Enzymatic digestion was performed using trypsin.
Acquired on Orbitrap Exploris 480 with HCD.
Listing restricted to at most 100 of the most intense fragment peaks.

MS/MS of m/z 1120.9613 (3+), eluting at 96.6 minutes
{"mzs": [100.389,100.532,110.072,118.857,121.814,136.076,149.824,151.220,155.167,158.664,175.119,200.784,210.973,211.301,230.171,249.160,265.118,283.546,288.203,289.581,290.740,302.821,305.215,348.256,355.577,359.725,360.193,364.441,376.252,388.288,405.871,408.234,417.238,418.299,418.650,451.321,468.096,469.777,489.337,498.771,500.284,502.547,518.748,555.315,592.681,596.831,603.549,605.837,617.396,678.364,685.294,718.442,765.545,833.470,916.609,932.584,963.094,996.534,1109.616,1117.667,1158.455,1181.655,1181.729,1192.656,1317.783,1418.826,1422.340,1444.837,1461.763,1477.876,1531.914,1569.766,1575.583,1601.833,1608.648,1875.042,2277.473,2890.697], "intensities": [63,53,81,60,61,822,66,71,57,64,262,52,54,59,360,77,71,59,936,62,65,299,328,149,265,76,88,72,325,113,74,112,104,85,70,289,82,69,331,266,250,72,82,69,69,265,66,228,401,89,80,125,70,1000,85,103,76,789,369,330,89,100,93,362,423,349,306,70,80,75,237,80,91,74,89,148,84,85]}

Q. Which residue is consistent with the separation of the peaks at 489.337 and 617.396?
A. The gap amounts to 128.059; the matching residue is glutamine (Q) at residue mass 128.059.

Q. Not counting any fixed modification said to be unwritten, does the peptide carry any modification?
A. Yes, it bears a TMTpro tag on the N-terminus and a TMTpro tag on K20.

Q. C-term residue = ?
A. Arginine, symbol R.

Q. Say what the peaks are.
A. 833.47 [b5], 288.20 [y2], 136.08 [immonium Y], 996.53 [b6], 1317.78 [y9], 617.40 [b3], 1109.62 [b7], 1192.66 [b8-18], 1418.83 [y10], 489.34 [b2], 1117.67 [y7], 305.22 [tag ion], 376.25 [b1], 175.12 [y1], 500.28 [y4], 1531.91 [y11], 348.26 [a1], 1875.04 [y14], 718.44 [b4], 932.58 [y5], 1601.83 [b11], 265.12 [TY internal]

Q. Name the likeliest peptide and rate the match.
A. (tmtpro)-ALQTDYITYIDDLLTSINAK(tmtpro)PDLR (prob. 99%)

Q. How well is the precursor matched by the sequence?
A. The calculated m/z equals 1120.9564; accordingly, the error equals +4.4 ppm.

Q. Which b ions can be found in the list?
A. b1, b2, b3, b4, b5, b6, b7 and b11.

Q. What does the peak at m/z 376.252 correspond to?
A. Assignment for m/z 376.252: b1, i.e. the first residue (A), charge 1+.

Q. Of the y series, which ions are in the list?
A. y1, y2, y4, y5, y7, y9, y10, y11 and y14.